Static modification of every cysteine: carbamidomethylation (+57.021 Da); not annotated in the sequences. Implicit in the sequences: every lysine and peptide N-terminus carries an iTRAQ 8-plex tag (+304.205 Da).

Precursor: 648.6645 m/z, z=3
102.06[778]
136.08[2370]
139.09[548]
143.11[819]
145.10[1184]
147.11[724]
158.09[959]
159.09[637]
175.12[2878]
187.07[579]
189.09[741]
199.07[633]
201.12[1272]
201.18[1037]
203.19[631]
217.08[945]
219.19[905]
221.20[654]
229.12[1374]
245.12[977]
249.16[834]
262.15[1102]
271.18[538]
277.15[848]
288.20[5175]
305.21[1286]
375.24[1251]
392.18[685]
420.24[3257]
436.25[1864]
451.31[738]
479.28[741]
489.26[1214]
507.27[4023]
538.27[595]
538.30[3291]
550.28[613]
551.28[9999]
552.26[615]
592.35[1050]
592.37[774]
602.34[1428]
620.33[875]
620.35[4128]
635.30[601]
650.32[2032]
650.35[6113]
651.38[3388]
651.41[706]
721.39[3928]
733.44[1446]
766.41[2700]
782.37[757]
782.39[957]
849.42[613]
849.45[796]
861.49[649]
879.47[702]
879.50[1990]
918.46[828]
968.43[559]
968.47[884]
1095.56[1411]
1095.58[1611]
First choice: MDVAQSELDIYLSR
Reliability: high, 90%
Elemental formula: C77[13C]7H138N21[15N]O28S
Calculated mass: 1942.9977 Da
Error: -13.4 ppm
Explained intensity: 54%
Bonds covered: 12 of 13
Protein's organism: Felis catus
Marked peaks: 102.06 -> immonium E | 136.08 -> immonium Y | 158.09 -> y1-NH3 | 175.12 -> y1 | 189.09 -> internal SE-CO | 199.07 -> internal SE-H2O | 201.12 -> internal LS | 217.08 -> internal SE | 229.12 -> internal LD | 245.12 -> y2-NH3 | 249.16 -> internal IY-CO | 262.15 -> y2 | 277.15 -> internal IY | 375.24 -> y3 | 392.18 -> internal DIY | 436.25 -> b1 | 538.30 -> y4 | 551.28 -> b2 | 650.35 -> b3 | 651.38 -> y5 | 721.39 -> b4 | 766.41 -> y6 | 849.45 -> b5 | 861.49 -> y7-H2O | 879.50 -> y7 | 918.46 -> b6-H2O | 1095.56 -> y9

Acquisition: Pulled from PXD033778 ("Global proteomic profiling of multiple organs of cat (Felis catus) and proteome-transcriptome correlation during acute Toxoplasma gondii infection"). Species of origin: Felis catus. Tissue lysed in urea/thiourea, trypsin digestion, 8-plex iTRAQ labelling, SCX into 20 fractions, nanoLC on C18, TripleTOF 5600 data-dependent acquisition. Cleavage enzyme: trypsin. Instrument of acquisition: TripleTOF 5600.